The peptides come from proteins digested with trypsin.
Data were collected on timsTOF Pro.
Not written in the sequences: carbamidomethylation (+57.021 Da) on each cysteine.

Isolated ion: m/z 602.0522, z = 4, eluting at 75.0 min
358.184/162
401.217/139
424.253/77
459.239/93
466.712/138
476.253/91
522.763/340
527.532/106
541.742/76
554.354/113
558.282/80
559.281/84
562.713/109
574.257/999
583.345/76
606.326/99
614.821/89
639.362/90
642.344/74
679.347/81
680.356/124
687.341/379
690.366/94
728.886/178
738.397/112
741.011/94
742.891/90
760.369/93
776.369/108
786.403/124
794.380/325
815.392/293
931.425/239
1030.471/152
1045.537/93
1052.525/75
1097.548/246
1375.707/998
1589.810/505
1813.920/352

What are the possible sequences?
RNSTDLEDVFLAHIGGADTFAR
Confidence: confident
Next best: nothing close

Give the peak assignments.
ion	m/z
b3	358.184
b4	459.239
y4-18	476.253
y10^2+	522.763
y11^2+	558.282
b5	574.257
y12^2+	614.821
y13-18^2+	679.347
b6	687.341
y14-18^2+	728.886
y8-18	776.369
y15-18^2+	786.403
y8	794.380
b8	931.425
b9	1030.471
y11-18	1097.548
y13	1375.707
y15	1589.810
y17-18	1813.920